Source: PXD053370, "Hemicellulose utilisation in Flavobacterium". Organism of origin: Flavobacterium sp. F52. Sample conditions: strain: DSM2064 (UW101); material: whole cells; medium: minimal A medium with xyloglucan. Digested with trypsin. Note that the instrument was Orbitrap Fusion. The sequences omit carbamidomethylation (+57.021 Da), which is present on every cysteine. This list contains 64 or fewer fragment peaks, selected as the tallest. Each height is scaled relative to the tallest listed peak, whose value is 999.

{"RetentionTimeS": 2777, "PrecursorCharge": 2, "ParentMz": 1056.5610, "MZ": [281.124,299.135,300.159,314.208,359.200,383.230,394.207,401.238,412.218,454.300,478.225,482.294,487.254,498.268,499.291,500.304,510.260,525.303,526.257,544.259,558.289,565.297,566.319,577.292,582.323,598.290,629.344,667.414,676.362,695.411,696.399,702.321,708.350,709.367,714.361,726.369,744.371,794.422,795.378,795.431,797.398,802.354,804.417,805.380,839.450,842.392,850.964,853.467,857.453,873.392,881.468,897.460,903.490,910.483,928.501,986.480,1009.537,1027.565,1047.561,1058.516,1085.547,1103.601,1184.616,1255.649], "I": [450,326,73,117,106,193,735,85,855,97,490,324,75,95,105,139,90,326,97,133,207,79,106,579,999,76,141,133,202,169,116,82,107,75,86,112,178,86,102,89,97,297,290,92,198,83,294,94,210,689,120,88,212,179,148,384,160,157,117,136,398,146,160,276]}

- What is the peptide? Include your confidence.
  1) SILSVEDLAVVIADEAENPK: good

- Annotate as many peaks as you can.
  873.392 y8+, 1085.547 y10+, 986.480 y9+, 482.294 b5-H2O+, 802.354 y7+, 1255.649 y12+, 857.453 b8+, 558.289 y5+, 676.362 y13-NH3++, 839.450 b8-H2O+, 383.230 b4-H2O+, 910.483 b9-H2O+, 744.371 b7+, 1184.616 y11+, 1009.537 b10-H2O+, 1027.565 b10+, 928.501 b9+, 629.344 b6+, 500.304 b5+, 314.208 b3+, 1047.561 precursor-H2O++, 726.369 b7-H2O+, 401.238 b4+, 487.254 y4+